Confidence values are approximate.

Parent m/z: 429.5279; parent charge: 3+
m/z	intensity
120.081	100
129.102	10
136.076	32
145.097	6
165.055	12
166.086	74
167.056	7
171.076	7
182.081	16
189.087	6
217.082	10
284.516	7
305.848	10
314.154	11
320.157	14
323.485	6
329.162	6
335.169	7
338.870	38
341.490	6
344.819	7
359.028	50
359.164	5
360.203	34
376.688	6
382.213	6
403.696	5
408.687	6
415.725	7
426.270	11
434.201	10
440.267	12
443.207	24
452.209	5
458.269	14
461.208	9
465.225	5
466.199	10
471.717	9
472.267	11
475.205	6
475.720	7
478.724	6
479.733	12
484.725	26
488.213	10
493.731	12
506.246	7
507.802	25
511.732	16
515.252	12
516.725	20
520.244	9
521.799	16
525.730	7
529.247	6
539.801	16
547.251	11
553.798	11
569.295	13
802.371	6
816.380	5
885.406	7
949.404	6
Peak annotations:
166.086  y(1) +F
217.082  b(2) +TD
488.213  b(4) +DR
802.371  b(7) +KEG
949.404  b(8) +M[Oxidation]
475.205  b(8)++
525.730  b(9)++ +T
320.157  y(3)-H2O
885.406  b(8)-CH4SO
466.199  b(8)-H2O++
516.725  b(9)-H2O++
189.087  a(2)
120.081  Imm-F
Likeliest peptide: TDDRKEGM[Oxidation]TAF
Estimated confidence: 0.99
Bond coverage: 6 of 10
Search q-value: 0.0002
Measured neutral mass: 1285.562 Da

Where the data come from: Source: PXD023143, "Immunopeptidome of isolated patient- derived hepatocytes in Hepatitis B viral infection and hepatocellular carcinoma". The sample is from Homo sapiens. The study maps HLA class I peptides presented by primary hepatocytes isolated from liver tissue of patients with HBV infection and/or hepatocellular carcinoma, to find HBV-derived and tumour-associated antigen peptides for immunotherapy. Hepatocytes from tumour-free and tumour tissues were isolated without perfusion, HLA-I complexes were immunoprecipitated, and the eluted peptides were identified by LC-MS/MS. A protease was not used on the sample before the peptides were measured. Fragment spectra were generated by HCD and measured on Orbitrap Fusion Lumos.